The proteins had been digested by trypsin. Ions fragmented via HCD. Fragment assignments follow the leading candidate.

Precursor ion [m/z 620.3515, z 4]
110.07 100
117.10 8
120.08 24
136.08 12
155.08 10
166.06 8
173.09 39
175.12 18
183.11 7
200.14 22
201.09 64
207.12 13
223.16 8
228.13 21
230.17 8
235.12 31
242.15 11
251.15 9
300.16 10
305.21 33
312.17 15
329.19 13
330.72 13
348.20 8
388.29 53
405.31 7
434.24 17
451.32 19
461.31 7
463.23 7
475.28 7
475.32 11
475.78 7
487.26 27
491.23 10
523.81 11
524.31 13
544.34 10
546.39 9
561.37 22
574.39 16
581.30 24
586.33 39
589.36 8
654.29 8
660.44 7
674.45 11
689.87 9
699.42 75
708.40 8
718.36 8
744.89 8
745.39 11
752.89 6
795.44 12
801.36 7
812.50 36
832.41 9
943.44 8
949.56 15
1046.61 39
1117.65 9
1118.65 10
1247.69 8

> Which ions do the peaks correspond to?
110.07,immonium H
155.08,int. PG
173.09,a2
175.12,y1
200.14,int. VQ-CO
201.09,b2
207.12,int. PH-CO
223.16,int. HI-CO
228.13,int. VQ
235.12,int. PH
242.15,int. LQ
251.15,int. HI
300.16,b3
305.21,intact tag
312.17,y3-NH3
329.19,y3
348.20,int. PHI
475.28,y9++
475.78,y9++ isotope
487.26,y5
523.81,y10++
524.31,y10++ isotope
546.39,int. K(tmtpro)L
561.37,int. QK(tmtpro)
586.33,y6
660.44,int. VQK(tmtpro)
674.45,int. QK(tmtpro)L
699.42,y7
744.89,y14-NH3++
745.39,y14-NH3++ isotope
812.50,y8
949.56,y9
1046.61,y10
1117.65,y11
1118.65,y11 isotope

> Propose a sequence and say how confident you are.
AEVQK(tmtpro)LQMEAPHIIVGTPGR
Certainty: confident

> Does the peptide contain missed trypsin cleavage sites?
1; cleavage was missed after K5.